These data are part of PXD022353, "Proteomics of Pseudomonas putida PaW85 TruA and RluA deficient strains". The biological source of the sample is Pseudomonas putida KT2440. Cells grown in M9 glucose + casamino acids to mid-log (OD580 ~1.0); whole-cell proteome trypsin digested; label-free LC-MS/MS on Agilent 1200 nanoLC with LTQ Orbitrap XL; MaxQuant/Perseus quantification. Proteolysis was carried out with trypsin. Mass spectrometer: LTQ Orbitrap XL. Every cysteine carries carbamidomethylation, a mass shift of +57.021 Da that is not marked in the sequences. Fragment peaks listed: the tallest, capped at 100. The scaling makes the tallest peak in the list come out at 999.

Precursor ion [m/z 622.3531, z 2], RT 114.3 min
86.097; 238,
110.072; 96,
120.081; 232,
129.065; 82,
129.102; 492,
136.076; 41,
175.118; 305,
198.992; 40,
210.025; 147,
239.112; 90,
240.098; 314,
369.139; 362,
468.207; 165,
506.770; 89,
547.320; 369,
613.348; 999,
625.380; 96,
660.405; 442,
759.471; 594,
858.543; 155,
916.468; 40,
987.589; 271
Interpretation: QQEVVLSATLR (confidence 0.99)
PTMs: none
Chemical formula: C53H94N16O18
Monoisotopic mass: 1242.6932 Da
Intensity explained: 76%
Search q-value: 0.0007
Taxon: Pseudomonas putida
Measured neutral mass: 1242.692 Da
Order not shown by the fragments: S7-L10
Labelled peaks:
- 175.118: y1
- 547.320: y5
- 660.405: y6
- 759.471: y7
- 858.543: y8
- 987.589: y9
- 239.112: b2-H2O
- 240.098: b2-NH3
- 369.139: b3-NH3
- 468.207: b4-NH3
- 613.348: precursor-H2O++
- 86.097: imm. L/I